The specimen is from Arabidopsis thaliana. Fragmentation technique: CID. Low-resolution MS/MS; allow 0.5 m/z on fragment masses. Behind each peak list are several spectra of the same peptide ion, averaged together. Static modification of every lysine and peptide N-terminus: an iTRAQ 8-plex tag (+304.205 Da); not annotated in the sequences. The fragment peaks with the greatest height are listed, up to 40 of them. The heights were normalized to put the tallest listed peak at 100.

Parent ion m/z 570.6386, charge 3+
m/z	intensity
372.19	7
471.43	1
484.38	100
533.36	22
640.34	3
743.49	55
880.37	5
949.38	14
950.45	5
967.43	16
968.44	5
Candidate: VEPLPTEQLNEH (90%)
PTMs: only the fixed ones | Formula: C68[13C]7H120N19[15N]O25 | Theoretical neutral mass: 1708.8939 Da | Explained intensity: 95% | Cleavages seen: 3 of 11 | Residues whose order the peaks leave open: V1-E2, P3-L4, P5-E7, Q8-H12
Fragment assignments:
372.19  b4^2
484.38  y8^2
533.36  b2
640.34  y5
743.49  b4
949.38  y8-H2O
967.43  y8
968.44  y8 isotope